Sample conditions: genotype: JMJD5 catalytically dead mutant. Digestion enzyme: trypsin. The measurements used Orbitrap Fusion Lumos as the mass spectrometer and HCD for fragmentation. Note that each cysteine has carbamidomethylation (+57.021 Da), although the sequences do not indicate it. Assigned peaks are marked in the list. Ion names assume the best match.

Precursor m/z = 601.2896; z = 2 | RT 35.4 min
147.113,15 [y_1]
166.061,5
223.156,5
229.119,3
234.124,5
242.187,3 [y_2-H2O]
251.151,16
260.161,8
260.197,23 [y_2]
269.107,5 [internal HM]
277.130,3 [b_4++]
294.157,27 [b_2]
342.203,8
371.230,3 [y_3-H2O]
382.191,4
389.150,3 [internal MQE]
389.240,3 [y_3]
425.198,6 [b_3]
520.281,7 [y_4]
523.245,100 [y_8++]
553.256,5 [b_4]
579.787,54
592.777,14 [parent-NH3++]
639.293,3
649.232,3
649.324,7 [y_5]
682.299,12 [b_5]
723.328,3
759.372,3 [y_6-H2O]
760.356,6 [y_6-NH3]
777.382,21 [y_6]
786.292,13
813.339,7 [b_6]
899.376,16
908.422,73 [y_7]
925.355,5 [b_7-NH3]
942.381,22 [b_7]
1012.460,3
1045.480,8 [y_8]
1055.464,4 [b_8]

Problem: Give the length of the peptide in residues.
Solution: A total of 9 residues.

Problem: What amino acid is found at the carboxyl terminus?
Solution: The residue is lysine (K).

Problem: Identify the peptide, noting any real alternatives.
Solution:
- (carb)-IHMQEMELK - 0.90

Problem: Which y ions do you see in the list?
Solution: y1, y2, y3, y4, y5, y6, y7 and y8.

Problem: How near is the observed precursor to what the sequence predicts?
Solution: The mass error is +1.3 ppm, as the calculated m/z is 601.2888.

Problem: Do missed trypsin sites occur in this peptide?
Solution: No.

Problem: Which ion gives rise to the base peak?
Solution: m/z 523.245 represents y_8++, namely the last 8 residues (HMQEMELK), charge 2+.